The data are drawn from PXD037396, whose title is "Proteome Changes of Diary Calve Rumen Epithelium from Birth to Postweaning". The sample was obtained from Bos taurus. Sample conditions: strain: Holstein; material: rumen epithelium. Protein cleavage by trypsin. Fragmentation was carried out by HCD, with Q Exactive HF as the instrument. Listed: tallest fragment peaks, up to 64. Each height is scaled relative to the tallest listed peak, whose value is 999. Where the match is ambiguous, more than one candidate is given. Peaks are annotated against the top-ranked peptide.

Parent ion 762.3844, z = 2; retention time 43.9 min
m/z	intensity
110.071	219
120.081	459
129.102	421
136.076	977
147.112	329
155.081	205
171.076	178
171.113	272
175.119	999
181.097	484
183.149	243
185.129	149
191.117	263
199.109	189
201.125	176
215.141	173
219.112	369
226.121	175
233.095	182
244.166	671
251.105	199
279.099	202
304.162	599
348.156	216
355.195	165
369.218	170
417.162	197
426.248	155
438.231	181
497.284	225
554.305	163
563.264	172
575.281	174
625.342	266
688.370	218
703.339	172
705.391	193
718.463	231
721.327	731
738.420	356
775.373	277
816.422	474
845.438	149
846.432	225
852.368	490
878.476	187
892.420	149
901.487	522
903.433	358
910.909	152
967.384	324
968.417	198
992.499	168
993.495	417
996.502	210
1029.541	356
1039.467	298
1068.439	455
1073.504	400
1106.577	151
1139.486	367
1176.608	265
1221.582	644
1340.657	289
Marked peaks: 120.08 is immonium F, 136.08 is immonium Y, 175.12 is y1, 191.12 is a2, 219.11 is b2, 348.16 is b3, 369.22 is y3, 426.25 is y4, 497.28 is y5, 625.34 is y6, 738.42 is y7, 901.49 is y8, 1029.54 is y9, 1176.61 is y10
Call: FAEFQYLQAGPPR (confidence 0.99)
Modified residues: none; Formula: C72H102N18O19; Monoisotopic mass: 1522.7569 Da; Matched intensity: 29%; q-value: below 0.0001; Protein match: Cell cycle and apoptosis regulator 2 (CCAR2, A0AAA9T525); Residues: 405-417; Protein's organism: Bos taurus; Stretches of unproven order: F1-A2